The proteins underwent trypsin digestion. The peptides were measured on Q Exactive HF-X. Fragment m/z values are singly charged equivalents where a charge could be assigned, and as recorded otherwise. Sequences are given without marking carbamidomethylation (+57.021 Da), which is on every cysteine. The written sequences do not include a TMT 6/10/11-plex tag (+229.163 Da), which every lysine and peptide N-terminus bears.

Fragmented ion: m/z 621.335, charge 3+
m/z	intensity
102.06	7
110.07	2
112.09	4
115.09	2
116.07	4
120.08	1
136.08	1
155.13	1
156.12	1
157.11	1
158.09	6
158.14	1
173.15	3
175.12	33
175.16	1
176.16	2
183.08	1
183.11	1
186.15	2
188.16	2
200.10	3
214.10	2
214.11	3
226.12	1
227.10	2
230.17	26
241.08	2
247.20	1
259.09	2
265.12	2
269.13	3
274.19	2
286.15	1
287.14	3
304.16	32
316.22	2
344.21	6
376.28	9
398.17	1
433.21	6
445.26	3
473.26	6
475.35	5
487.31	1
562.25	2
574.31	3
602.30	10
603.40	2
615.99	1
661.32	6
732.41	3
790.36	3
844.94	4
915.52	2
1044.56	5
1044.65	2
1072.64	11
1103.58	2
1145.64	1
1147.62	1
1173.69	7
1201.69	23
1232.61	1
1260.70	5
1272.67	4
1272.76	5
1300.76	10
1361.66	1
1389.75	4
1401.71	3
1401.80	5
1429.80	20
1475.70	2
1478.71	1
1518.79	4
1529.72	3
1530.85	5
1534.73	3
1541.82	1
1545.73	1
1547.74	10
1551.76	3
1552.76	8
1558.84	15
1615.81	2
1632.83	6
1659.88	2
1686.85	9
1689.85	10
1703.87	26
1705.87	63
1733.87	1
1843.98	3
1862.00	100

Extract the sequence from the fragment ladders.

Given a precursor m/z of 621.335 and a charge of 3+, the neutral mass equals 1860.983 Da.

y series read C-terminus first; origin at water plus a proton (19.018):
y1 175.12: +156.10 = R
y2 304.16: +129.04 = E
y3 433.21: +129.05 = E
y4 562.25: +129.04 = E
y5 661.32: +99.07 = V
y6 790.36: +129.04 = E
y7 1147.62: +357.26 = K(+229.16)
y8 1260.70: +113.08 = L/I
y9 1389.75: +129.05 = E
y10 1518.79: +129.04 = E
The gap from the last y ion to the whole peptide (MH+) is 343.20, which corresponds to N with the terminal +229.16

b-ion series, N-terminus onward, starting at 1.007 (a proton):
b1 344.21: +343.20 = N with the terminal +229.16
b2 473.26: +129.05 = E
b3 602.30: +129.04 = E
b5 1072.64: +470.34 = a gap, perhaps K(+229.16) + L/I
b6 1201.69: +129.05 = E
b7 1300.76: +99.07 = V
b8 1429.80: +129.04 = E
b9 1558.84: +129.04 = E
MH+ - H2O - last b ion: 285.14 = a gap, perhaps E + R, or V + W

Assigned peptide NEELKEVEEER, theoretical mass 1860.983 Da. Caveat: nothing in these steps tells L from I.

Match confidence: 0.99
Explained peaks: precursor 1862.00, y1 175.12, y2 304.16, whole tag 230.17, b6 1201.69, b8 1429.80, b9 1558.84, b5 1072.64, b7 1300.76, b3 602.30, Imm-E 102.06, a6 1173.69, b1 344.21, y5 661.32, y3 433.21, b2 473.26, y1-NH3 158.09, y8 1260.70, a8 1401.80, a9 1530.85, a7 1272.76, y10 1518.79, y9 1389.75, Imm-R-NH3 112.09, y6 790.36, a2 445.26, y2-NH3 287.14, a1 316.22, y4 562.25, a5 1044.65, y2-H2O 286.15, y1-H2O 157.11, b9-NH3 1541.82, y7 1147.62